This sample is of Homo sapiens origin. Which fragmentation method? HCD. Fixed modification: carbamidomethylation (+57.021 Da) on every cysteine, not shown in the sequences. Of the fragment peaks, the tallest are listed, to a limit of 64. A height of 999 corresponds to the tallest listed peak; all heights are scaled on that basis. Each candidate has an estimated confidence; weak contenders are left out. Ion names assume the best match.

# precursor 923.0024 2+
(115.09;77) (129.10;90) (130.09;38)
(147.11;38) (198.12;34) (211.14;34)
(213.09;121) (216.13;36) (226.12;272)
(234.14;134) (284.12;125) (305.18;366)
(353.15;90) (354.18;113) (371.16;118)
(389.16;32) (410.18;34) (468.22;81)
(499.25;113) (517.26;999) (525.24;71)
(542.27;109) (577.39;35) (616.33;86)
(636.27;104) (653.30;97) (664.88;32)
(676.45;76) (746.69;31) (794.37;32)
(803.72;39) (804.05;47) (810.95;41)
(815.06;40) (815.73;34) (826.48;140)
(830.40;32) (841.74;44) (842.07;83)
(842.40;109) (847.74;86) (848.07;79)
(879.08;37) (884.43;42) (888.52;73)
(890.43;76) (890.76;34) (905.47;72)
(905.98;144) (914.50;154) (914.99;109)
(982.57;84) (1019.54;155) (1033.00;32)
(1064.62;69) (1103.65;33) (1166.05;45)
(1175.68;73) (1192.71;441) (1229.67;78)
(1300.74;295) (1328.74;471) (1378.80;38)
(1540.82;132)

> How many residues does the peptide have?
A total of 17 residues.

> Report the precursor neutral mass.
(m/z − 1.00728) × 2 = 1843.990 Da.

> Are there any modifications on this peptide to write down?
Nope.

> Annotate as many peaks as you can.
y1 +K: 147.11
y2 +S: 234.14
y3 +A: 305.18
y5 +PD: 517.26
y6 +V: 616.33
y9 +RPL: 982.57
y11 +PL: 1192.71
b2 +PQ: 226.12
b3 +Q: 354.18
b4 +N: 468.22
b5 +G: 525.24
b6 +Q: 653.30
b9 +PLR: 1019.54
b11 +PL: 1229.67
b12 +V: 1328.74
b12^2: 664.88
b14 +PD: 1540.82
y1-H2O: 129.10
y1-NH3: 130.09
y2-H2O: 216.13
y5-H2O: 499.25
y11-NH3: 1175.68
b6-NH3: 636.27
a2: 198.12
a12: 1300.74
prec-NH3^2: 914.50
PL internal: 211.14
PD internal: 213.09
PDA internal: 284.12
PDAS internal: 371.16
PLRPLV internal: 676.45

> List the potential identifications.
- PQQNGQPLRPLVPDASK (prob. 0.99)

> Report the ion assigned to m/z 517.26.
What appears at m/z 517.26 is y5, namely the last 5 residues (PDASK), charge 1+.

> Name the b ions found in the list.
b2, b3, b4, b5, b6, b9, b11, b12 and b14.

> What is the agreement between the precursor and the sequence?
m/z (calc) = 923.0025; error = -0.1 ppm.

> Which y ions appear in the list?
y1, y2, y3, y5, y6, y9 and y11.